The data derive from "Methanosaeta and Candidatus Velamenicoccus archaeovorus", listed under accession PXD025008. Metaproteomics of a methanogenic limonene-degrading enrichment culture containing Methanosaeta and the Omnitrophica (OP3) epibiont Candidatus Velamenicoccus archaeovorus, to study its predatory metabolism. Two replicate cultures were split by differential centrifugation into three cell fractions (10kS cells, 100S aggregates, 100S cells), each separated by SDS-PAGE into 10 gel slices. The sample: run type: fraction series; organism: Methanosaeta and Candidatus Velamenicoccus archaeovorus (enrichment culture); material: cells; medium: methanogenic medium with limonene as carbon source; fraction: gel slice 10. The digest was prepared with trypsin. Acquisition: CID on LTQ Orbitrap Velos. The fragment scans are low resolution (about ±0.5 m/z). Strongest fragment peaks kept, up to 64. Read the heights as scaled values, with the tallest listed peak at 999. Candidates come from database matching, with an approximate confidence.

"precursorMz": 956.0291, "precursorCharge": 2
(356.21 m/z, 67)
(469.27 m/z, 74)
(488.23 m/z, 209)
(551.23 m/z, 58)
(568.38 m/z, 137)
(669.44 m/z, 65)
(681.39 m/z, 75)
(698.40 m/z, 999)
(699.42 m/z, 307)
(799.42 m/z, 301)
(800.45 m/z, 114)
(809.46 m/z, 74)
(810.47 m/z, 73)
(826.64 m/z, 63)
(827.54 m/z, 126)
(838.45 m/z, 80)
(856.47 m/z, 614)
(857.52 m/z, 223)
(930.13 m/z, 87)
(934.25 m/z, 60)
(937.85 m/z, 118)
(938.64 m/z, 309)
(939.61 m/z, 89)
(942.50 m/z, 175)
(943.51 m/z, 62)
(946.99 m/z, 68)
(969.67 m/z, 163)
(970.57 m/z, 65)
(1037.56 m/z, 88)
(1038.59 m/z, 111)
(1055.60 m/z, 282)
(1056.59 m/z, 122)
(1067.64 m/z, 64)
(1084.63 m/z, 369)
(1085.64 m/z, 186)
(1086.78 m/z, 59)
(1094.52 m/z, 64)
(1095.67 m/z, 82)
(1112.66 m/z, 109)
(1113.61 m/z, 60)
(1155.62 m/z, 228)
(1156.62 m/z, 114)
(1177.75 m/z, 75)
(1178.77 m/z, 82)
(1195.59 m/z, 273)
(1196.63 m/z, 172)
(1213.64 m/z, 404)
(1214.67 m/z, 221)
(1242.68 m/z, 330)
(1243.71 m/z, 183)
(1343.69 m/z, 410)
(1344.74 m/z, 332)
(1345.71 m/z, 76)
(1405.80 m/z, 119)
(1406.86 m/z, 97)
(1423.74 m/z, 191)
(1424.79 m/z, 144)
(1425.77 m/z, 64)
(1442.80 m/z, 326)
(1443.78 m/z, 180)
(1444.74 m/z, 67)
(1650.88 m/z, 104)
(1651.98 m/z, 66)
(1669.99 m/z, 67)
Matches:
#1 IQNIVTSADLGTPINLNK, high
Modified residues: none; Chemical formula: C83H143N23O28; Theoretical neutral mass: 1910.0473 Da; Error: -1.9 ppm; Explained intensity: 84%; Bond coverage: 12 of 17; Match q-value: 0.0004; Precursor neutral mass: 1910.044 Da
Assignments: [(469.27, "b(4)"), (488.23, "y(4)"), (551.23, "b(5)-NH3"), (568.38, "b(5)"), (669.44, "b(6)"), (681.39, "y(6)-NH3"), (698.40, "y(6)"), (699.42, "y(6) M+1"), (799.42, "y(7)"), (800.45, "y(7) M+1"), (809.46, "b(8)-H2O"), (826.64, "y(16)-H2O 2+"), (827.54, "b(8)"), (838.45, "y(8)-H2O"), (856.47, "y(8)"), (857.52, "y(8) M+1"), (942.50, "b(9)"), (943.51, "b(9) M+1"), (946.99, "prec-H2O 2+"), (969.67, "y(9)"), (970.57, "y(9) M+1"), (1037.56, "b(10)-H2O"), (1038.59, "b(10)-NH3"), (1055.60, "b(10)"), (1056.59, "b(10) M+1"), (1067.64, "y(10)-NH3"), (1084.63, "y(10)"), (1085.64, "y(10) M+1"), (1094.52, "b(11)-H2O"), (1112.66, "b(11)"), (1113.61, "b(11) M+1"), (1155.62, "y(11)"), (1156.62, "y(11) M+1"), (1195.59, "b(12)-H2O"), (1213.64, "b(12)"), (1214.67, "b(12) M+1"), (1242.68, "y(12)"), (1243.71, "y(12) M+1"), (1343.69, "y(13)"), (1344.74, "y(13) M+1"), (1405.80, "b(14)-H2O"), (1406.86, "b(14)-H2O M+1"), (1423.74, "b(14)"), (1442.80, "y(14)"), (1443.78, "y(14) M+1"), (1650.88, "b(16)"), (1669.99, "y(16)")]